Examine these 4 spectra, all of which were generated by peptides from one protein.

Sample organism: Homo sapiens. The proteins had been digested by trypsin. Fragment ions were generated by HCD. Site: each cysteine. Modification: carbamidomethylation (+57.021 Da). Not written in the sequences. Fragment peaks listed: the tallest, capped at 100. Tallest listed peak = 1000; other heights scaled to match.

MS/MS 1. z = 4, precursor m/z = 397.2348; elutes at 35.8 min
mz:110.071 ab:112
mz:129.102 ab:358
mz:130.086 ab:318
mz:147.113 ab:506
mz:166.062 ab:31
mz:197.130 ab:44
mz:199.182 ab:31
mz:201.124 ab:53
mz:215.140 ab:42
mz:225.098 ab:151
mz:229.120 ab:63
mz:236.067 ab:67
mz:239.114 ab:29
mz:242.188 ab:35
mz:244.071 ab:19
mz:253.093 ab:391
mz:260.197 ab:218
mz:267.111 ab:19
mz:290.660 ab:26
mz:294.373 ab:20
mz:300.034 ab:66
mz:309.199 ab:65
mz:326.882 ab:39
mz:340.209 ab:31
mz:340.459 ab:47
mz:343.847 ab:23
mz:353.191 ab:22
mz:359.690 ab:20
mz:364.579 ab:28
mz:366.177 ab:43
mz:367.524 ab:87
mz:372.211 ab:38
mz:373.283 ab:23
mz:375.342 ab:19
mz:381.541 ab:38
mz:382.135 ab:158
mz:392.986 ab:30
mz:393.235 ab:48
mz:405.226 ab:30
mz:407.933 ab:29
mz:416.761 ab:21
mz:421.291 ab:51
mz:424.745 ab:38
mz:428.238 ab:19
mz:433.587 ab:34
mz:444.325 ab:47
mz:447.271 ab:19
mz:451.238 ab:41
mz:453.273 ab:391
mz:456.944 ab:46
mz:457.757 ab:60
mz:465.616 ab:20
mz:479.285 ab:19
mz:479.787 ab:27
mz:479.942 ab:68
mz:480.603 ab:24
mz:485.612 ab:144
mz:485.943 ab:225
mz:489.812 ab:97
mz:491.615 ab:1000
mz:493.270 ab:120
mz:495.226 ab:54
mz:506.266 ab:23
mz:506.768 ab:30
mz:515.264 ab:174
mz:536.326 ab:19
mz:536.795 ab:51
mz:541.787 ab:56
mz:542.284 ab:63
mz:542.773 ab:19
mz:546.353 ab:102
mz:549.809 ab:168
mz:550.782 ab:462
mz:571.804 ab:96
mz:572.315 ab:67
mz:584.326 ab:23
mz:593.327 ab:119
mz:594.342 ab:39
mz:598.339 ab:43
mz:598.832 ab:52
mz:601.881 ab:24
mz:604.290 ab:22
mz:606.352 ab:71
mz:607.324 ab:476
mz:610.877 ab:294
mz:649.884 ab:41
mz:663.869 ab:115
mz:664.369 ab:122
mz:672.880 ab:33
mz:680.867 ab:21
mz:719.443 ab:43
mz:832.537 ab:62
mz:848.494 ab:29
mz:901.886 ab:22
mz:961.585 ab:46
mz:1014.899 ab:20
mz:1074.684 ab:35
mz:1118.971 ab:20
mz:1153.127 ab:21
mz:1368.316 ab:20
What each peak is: immonium H at 110.071; y1-18 at 129.102; y1-17 at 130.086; y1 at 147.113; a2 at 201.124; internal DH-28 at 225.098; b2 at 229.120; internal HE-28 at 239.114; y2-18 at 242.188; internal DH at 253.093; y2 at 260.197; internal HE at 267.111; y8^3+ at 326.882; y11^4+ at 340.209; y11^4+ M+1 at 340.459; y9^3+ at 364.579; b3 at 366.177; y3 at 373.283; b9^3+ at 381.541; internal DHE at 382.135; p-17^4+ at 392.986; p-17^4+ M+1 at 393.235; b10^3+ at 405.226; y7^2+ at 421.291; y4 at 444.325; b7^2+ at 451.238; y11^3+ at 453.273; b12^3+ at 480.603; y8^2+ at 489.812; y12^3+ at 491.615; b4 at 495.226; y9^2+ at 546.353; b9^2+ at 571.804; y10-18^2+ at 601.881; b10^2+ at 607.324; y10^2+ at 610.877; b11^2+ at 663.869; b11^2+ M+1 at 664.369; y8-17 at 961.585; y9-17 at 1074.684
Possible identities:
1. IDHELHRLQALLK - 99%

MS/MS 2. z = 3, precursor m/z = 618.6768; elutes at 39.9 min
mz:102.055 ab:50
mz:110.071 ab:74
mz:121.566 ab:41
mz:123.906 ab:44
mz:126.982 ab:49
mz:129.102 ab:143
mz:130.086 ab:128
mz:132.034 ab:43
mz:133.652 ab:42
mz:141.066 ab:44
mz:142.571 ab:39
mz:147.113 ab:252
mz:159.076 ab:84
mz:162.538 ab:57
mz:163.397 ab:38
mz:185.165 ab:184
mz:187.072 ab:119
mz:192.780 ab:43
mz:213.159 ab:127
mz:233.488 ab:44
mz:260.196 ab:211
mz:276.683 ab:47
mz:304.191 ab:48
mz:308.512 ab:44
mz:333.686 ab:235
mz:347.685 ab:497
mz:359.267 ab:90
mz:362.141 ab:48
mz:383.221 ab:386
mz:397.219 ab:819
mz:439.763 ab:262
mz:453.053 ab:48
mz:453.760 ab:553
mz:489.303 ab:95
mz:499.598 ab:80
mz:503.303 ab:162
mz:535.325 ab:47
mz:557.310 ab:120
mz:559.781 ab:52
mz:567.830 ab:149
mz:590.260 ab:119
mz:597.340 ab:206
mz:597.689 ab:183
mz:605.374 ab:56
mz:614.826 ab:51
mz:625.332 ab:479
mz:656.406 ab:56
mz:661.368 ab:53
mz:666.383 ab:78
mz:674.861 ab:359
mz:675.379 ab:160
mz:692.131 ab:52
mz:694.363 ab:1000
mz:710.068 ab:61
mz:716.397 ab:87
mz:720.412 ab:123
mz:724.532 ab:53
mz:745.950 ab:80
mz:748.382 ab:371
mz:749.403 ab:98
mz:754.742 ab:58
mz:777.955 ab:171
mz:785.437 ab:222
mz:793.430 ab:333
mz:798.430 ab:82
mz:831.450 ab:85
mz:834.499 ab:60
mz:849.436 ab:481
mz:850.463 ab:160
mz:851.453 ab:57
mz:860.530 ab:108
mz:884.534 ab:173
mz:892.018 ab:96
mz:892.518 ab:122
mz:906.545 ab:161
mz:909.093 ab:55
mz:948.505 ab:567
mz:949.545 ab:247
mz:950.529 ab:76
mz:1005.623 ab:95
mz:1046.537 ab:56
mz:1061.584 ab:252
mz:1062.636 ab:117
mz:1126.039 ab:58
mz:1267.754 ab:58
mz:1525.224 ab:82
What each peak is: immonium E at 102.055; immonium H at 110.071; y1-18 at 129.102; y1-17 at 130.086; y1 at 147.113; a2 at 159.076; internal VL-28 at 185.165; b2 at 187.072; internal VL at 213.159; y2 at 260.196; b6^2+ at 347.685; y3 at 359.267; b7^2+ at 397.219; b8^2+ at 453.760; b9^2+ at 503.303; b5 at 557.310; p-64^3+ at 597.340; y5 at 605.374; b11^2+ at 625.332; b12^2+ at 674.861; b6 at 694.363; b13^2+ at 748.382; y7-64 at 785.437; b7 at 793.430; y7 at 849.436; y8 at 948.505; y9 at 1061.584
Possible identities:
1. ADLTRHVLVEDVM[Oxidation]VLK - 99%

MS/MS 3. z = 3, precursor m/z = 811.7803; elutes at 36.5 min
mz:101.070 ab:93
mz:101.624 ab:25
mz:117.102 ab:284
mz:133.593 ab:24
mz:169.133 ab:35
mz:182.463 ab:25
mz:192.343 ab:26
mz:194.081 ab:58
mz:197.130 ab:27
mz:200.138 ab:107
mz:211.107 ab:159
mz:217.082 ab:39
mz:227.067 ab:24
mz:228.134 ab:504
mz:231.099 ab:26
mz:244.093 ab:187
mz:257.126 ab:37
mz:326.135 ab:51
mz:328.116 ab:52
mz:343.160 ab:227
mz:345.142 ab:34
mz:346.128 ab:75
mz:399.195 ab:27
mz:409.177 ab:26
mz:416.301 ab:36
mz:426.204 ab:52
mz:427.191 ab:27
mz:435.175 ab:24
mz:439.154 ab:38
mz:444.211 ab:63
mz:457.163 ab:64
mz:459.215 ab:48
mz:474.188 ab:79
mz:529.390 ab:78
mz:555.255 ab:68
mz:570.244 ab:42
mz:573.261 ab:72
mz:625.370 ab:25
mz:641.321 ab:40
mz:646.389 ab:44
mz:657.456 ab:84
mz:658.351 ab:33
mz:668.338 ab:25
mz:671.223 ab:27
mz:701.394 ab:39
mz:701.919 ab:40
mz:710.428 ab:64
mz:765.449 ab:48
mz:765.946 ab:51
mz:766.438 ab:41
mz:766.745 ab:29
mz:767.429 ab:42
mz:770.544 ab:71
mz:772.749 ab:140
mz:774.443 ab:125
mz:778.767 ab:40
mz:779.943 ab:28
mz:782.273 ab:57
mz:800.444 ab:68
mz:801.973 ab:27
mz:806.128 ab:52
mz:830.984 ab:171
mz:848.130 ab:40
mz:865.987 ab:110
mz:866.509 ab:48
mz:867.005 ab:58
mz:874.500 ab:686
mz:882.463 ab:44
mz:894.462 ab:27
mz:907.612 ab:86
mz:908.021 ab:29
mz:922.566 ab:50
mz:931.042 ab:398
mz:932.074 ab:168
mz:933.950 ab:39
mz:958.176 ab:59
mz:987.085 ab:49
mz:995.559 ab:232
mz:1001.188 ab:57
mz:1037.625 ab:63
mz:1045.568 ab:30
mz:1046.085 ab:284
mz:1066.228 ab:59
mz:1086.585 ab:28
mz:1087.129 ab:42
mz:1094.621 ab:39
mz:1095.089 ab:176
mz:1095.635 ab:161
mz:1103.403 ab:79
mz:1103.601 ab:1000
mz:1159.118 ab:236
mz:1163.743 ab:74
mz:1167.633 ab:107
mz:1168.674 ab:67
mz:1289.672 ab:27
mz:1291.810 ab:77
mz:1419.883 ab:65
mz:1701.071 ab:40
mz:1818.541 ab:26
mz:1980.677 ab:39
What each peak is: immonium Q at 101.070; a2 at 200.138; b2-17 at 211.107; internal DT at 217.082; b2 at 228.134; internal TE at 231.099; internal QD at 244.093; internal QQ at 257.126; b3-17 at 326.135; b3 at 343.160; internal QDT at 345.142; y3 at 416.301; b4-18 at 426.204; b4 at 444.211; y4 at 529.390; b5 at 573.261; y10^2+ at 646.389; b6-18 at 668.338; y12^2+ at 774.443; y13^2+ at 830.984; y14-17^2+ at 865.987; y14^2+ at 874.500; y15^2+ at 931.042; y16^2+ at 995.559; y17^2+ at 1046.085; y18-17^2+ at 1095.089; y18^2+ at 1103.601; y19-17^2+ at 1159.118; y19^2+ at 1167.633
Possible identities:
1. VQDTEISLQQQQQHLQLRLK - 99%

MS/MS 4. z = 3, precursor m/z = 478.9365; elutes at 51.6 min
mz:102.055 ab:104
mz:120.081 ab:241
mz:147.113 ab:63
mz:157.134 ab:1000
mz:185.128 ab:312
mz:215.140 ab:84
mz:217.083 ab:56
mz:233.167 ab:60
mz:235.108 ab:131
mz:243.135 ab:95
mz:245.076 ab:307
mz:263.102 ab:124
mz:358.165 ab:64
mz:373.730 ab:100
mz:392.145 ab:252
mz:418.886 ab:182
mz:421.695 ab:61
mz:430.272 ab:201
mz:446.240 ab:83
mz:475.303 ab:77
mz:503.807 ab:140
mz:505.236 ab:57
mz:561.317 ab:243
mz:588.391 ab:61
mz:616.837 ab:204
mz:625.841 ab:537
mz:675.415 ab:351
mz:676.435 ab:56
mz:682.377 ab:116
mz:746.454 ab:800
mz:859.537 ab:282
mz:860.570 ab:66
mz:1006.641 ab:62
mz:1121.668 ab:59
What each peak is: immonium E at 102.055; immonium F at 120.081; y1 at 147.113; a2 at 157.134; b2 at 185.128; internal LE-28 at 215.140; internal ED-28 at 217.083; internal DF-28 at 235.108; internal LE at 243.135; internal ED at 245.076; internal DF at 263.102; internal LED at 358.165; y7^2+ at 373.730; internal EDF at 392.145; y8^2+ at 430.272; y4 at 475.303; y9^2+ at 503.807; y10^2+ at 561.317; y11-18^2+ at 616.837; y11^2+ at 625.841; y6 at 675.415; y12^2+ at 682.377; y7 at 746.454; y8 at 859.537
Possible identities:
1. ALEDFLASLRTAK - 99%

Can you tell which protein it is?
Nesprin-2 (SYNE2, Q8WXH0).